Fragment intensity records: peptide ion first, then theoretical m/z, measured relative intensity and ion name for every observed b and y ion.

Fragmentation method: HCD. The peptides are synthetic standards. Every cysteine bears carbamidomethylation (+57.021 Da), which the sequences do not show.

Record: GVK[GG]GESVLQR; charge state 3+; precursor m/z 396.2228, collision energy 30
157.097(5%)[b2] 175.119(18%)[y1] 200.121(1%)[b3^2] 208.634(6%)[y3^2] 303.178(35%)[y2] 399.235(12%)[b3] 416.262(100%)[y3] 456.257(1%)[b4]
506.775(1%)[b9^2] 515.330(14%)[y4] 515.786(3%)[y8^2] 585.299(3%)[b5] 602.362(22%)[y5] 672.331(8%)[b6] 731.405(3%)[y6] 771.400(4%)[b7]
788.426(9%)[y7]

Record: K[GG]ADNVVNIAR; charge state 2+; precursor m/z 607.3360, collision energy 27
175.119(11%)[y1] 246.156(20%)[y2] 314.182(29%)[b2] 359.240(9%)[y3] 371.198(2%)[b6^2] 428.220(1%)[b7^2] 429.209(14%)[b3] 473.283(37%)[y4]
543.252(7%)[b4] 572.352(56%)[y5] 642.321(20%)[b5] 671.420(22%)[y6] 741.389(12%)[b6] 785.463(30%)[y7] 855.432(4%)[b7] 900.490(100%)[y8]
968.516(8%)[b8] 971.527(36%)[y9] 1039.553(4%)[b9]

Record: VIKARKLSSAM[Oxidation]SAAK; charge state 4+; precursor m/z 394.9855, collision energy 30
145.097(2%)[y3^2] 147.113(55%)[y1] 188.613(4%)[y4^2] 213.160(22%)[b2] 218.150(68%)[y2] 262.131(7%)[y5^2] 289.187(32%)[y3] 297.649(2%)[y6^2]
352.229(5%)[b10^3] 376.219(100%)[y4] 401.241(1%)[b11^3] 405.290(3%)[b7^2] 412.292(2%)[b4] 448.806(5%)[b8^2] 455.594(18%)[y13^3] 492.322(7%)[b9^2]
493.289(20%)[y14^3] 523.254(24%)[y5] 527.840(54%)[b10^2] 594.292(3%)[y6] 601.358(6%)[b11^2] 618.840(11%)[y12^2] 644.874(2%)[b12^2] 681.324(2%)[y7]
682.888(7%)[y13^2] 768.356(2%)[y8]

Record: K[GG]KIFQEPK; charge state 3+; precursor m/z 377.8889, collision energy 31
147.113(16%)[y1] 244.166(100%)[y2] 324.671(3%)[y5^2] 371.240(3%)[b2] 373.208(6%)[y3] 445.261(7%)[y7^2] 484.324(1%)[b3] 501.267(15%)[y4]
648.335(29%)[y5] 761.419(25%)[y6] 889.514(12%)[y7]

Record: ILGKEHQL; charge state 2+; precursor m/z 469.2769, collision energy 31
227.175(15%)[b2] 356.193(18%)[y6^2] 397.219(27%)[y3] 412.735(40%)[y7^2] 526.262(14%)[y4] 678.393(14%)[b6] 711.378(100%)[y6] 824.462(57%)[y7]

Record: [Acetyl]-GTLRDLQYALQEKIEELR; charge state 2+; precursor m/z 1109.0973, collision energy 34
175.119(65%)[y1] 288.203(100%)[y2] 314.171(13%)[b3] 417.246(41%)[y3] 470.272(18%)[b4] 546.288(13%)[y4] 585.299(43%)[b5] 787.467(41%)[y6]
826.442(21%)[b7] 989.505(14%)[b8] 1044.568(15%)[y8] 1060.542(17%)[b9] 1173.626(19%)[b10] 1228.690(23%)[y10] 1301.685(10%)[b11] 1391.753(13%)[y11]
1430.727(25%)[b12] 1519.812(11%)[y12] 1558.822(10%)[b13]

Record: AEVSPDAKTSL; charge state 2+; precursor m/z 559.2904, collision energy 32
132.102(4%)[y1] 201.087(100%)[b2] 219.134(5%)[y2] 300.155(23%)[b3] 320.182(2%)[y3] 366.200(57%)[y7^2] 387.187(14%)[b4] 409.716(10%)[y8^2]
448.277(11%)[y4] 519.314(17%)[y5] 634.341(10%)[y6] 670.304(2%)[b7] 731.393(75%)[y7] 818.425(46%)[y8] 917.494(19%)[y9] 986.479(1%)[b10]

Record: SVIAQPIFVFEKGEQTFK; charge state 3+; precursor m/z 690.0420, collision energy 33
147.113(14%)[y1] 187.108(62%)[b2] 262.147(5%)[y4^2] 294.181(13%)[y2] 300.192(29%)[b3] 371.229(11%)[b4] 395.229(7%)[y3] 419.227(2%)[y7^2]
523.287(4%)[y4] 557.282(8%)[y9^2] 606.817(7%)[y10^2] 652.330(5%)[y5] 680.351(23%)[y11^2] 709.352(24%)[y6] 736.893(9%)[y12^2] 785.419(100%)[y13^2]
837.446(22%)[y7] 849.448(5%)[y14^2] 884.967(11%)[y15^2] 941.509(10%)[y16^2] 966.489(15%)[y8] 1113.557(33%)[y9] 1212.626(19%)[y10] 1359.694(24%)[y11]
1472.778(3%)[y12] 1569.831(17%)[y13]

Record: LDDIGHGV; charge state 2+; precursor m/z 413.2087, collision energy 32
118.086(5%)[y1] 175.108(3%)[y2] 229.118(42%)[b2] 312.167(100%)[y3] 344.145(25%)[b3] 369.188(78%)[y4] 482.272(47%)[y5] 597.299(63%)[y6]
712.326(99%)[y7]